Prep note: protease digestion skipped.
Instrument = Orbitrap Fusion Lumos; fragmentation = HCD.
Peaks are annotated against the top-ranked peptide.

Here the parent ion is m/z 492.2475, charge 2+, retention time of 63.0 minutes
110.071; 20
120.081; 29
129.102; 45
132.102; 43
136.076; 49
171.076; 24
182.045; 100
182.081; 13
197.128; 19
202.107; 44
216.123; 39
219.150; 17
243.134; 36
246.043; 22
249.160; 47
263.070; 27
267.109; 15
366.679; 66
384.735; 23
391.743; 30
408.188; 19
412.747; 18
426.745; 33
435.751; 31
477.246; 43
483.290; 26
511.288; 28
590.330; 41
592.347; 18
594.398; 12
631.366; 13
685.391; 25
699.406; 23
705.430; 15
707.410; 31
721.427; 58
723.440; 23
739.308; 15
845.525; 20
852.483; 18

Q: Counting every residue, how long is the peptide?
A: The peptide has 8 residues.

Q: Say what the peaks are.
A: immonium H = 110.071, y1+ = 132.102, b2+ = 263.070, y4+ = 511.288, y6+ = 721.427, b6+ = 739.308

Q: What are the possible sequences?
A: DM[+15.9949]PIHELL (99%)

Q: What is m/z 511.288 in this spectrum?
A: m/z 511.288 represents y4+, namely the last 4 residues (HELL), charge 1+.

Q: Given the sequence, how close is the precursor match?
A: Calc. m/z 492.2470, error +1.1 ppm.

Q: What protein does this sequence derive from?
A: Mesoderm induction early response protein 1 (MIER1, Q8N108), residues 63 to 70.

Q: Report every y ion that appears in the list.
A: y1, y4 and y6.